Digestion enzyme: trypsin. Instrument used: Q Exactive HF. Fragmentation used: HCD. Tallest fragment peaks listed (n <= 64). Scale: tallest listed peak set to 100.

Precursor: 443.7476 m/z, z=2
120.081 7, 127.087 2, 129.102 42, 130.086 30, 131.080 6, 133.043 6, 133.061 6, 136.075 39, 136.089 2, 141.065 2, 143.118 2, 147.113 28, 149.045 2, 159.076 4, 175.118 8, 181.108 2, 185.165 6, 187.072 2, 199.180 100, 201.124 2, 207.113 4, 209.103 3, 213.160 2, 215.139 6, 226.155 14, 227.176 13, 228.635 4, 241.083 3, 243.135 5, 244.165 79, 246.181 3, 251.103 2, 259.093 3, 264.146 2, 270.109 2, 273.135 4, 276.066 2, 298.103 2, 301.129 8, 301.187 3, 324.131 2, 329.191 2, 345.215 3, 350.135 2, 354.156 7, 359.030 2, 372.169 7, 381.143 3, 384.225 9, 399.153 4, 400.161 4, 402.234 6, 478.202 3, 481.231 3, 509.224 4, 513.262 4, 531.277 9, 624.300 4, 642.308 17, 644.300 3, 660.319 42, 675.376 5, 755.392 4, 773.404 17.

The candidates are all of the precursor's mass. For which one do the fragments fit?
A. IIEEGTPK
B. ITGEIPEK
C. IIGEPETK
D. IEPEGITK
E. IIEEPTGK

Answer: A (IIEEGTPK).

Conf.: almost certain, 99%
Fragment annotation:
* 129.102 = y(1)-H2O
* 130.086 = y(1)-NH3
* 131.080 = int. GT-CO
* 141.065 = int. GT-H2O
* 147.113 = y(1)
* 159.076 = int. GT
* 187.072 = int. EG
* 199.180 = a(2)
* 215.139 = int. IE-CO
* 226.155 = y(2)-H2O
* 227.176 = b(2)
* 241.083 = int. EE-H2O
* 243.135 = int. IE
* 244.165 = y(2)
* 259.093 = int. EE
* 345.215 = y(3)
* 384.225 = y(4)-H2O
* 402.234 = y(4)
* 513.262 = y(5)-H2O
* 531.277 = y(5)
* 642.308 = y(6)-H2O
* 660.319 = y(6)
* 755.392 = y(7)-H2O
* 773.404 = y(7)